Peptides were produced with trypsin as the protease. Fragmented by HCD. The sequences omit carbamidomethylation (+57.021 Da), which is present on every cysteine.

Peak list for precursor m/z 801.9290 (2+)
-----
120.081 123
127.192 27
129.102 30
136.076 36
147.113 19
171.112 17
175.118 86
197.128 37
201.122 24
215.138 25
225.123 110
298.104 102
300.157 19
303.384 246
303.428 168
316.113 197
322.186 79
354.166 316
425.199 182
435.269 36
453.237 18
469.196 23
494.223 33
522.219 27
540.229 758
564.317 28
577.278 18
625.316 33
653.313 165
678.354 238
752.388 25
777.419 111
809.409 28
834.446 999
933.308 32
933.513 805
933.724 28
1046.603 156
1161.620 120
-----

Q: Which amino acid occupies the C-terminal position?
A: R = arginine.

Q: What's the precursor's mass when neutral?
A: M = (m/z − 1.00728) × 2 = 1601.843 Da.

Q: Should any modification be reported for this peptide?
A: None to report.

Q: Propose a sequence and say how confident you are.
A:
  QLEADIVGVNEIFR (confidence 99%)

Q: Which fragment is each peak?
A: {"y1": 175.12, "y2": 322.19, "y3": 435.27, "y4": 564.32, "y5": 678.35, "y6": 777.42, "y7": 834.45, "y8": 933.51, "y9": 1046.60, "y10": 1161.62, "b2-NH3": 225.12, "b3-NH3": 354.17, "b4-NH3": 425.20, "b5-NH3": 540.23, "b6-NH3": 653.31, "b7-NH3": 752.39, "b8-NH3": 809.41, "internal EAD-H2O": 298.10, "internal ADI": 300.16, "internal EAD": 316.11, "imm(F)": 120.08}